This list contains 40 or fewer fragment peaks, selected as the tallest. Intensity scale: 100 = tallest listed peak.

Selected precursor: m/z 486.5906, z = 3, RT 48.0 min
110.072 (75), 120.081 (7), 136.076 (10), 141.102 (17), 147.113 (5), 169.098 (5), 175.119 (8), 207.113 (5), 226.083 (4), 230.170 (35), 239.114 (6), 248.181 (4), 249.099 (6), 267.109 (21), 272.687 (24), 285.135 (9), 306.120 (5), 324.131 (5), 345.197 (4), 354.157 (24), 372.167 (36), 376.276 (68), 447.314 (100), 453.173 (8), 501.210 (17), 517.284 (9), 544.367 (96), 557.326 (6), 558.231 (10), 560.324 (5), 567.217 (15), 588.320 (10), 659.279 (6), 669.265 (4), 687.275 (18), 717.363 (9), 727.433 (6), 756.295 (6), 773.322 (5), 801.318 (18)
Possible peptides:
* SFHEGENLPAK[TMT6plex] [0.99]
Modified residues: a TMT 6/10/11-plex tag on K11; Elemental formula: C62[13C]4H101N16[15N]O20; Calculated mass: 1456.7513 Da; Mass error: -0.9 ppm; Share of listed intensity explained: 86%; Bonds covered: 8 of 10; Neutral mass: 1456.750 Da
Marked peaks:
  447.314 y2
  544.367 y3
  110.072 imm H
  376.276 y1
  372.167 b3
  230.170 tag ion
  354.157 b3-H2O
  272.687 y3^2+
  267.109 int HE
  687.275 b6
  801.318 b7
  501.210 b4
  141.102 int PA-CO
  558.231 b5
  285.135 int FH
  453.173 int HEGE
  120.081 imm F
  249.099 int HE-H2O
  239.114 int HE-CO
  659.279 a6
  169.098 int PA
  207.113 a2
  324.131 int HEG
  306.120 int HEG-H2O
  773.322 a7
  669.265 b6-H2O

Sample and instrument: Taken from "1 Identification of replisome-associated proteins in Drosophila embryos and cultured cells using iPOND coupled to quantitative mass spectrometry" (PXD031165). The specimen is from Drosophila melanogaster. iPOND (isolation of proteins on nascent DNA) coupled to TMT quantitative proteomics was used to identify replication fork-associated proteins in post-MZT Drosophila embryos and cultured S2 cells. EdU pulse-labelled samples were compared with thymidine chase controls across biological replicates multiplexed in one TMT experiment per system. Recorded for this sample: extract: iPOND streptavidin pull-down of EdU-labelled nascent chromatin; multiplexed conditions: EdU pulse and thymidine chase replicates. Digestion of the proteins employed trypsin. Frag. method: HCD.